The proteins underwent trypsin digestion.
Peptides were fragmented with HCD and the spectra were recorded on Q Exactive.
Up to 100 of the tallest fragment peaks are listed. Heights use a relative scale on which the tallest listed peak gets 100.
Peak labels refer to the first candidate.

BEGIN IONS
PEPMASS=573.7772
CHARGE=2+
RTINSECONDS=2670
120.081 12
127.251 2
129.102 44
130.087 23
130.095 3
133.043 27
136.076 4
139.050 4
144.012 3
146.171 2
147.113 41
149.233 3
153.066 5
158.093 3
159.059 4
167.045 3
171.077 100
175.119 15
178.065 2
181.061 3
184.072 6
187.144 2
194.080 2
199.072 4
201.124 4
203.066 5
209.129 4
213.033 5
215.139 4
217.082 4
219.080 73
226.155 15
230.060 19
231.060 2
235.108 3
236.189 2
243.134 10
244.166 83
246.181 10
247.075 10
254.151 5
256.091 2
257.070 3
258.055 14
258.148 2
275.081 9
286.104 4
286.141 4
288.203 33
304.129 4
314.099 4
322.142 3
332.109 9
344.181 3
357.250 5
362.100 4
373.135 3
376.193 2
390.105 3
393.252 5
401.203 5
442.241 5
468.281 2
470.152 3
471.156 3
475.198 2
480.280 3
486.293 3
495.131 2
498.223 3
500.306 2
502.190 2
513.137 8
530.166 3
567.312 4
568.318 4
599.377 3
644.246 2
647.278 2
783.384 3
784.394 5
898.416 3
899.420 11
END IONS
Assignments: 147.11 [y1 +K]; 244.17 [y2 +P]; 357.25 [y3 +I]; 486.29 [y4 +E]; 599.38 [y5 +I]; 275.08 [b2 +C(cam)N]; 390.11 [b3 +D]; 129.10 [y1-H2O]; 130.09 [y1-NH3]; 226.16 [y2-H2O]; 468.28 [y4-H2O]; 257.07 [b2-H2O]; 258.06 [b2-NH3]; 530.17 [b5-H2O]; 133.04 [a1]; 344.18 [int(TIE)]; 401.20 [int(GTIE)]
Candidate: C(cam)NDGTIEIPK
Posterior probability: 99%
Modified residues: carbamidomethylation on C1
Calculated monoisotopic mass: 1145.5387 Da
Matched intensity: 37%
Backbone bonds with an ion: 7 of 9
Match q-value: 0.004
Further peaks fit a co-eluting peptide: DMDSESSFVK (2+), giving 246.18 [y2]; 247.08 [b2]; 362.10 [b3]; 393.25 [y3]; 480.28 [y4]; 567.31 [y5]; 783.38 [y7]; 898.42 [y8]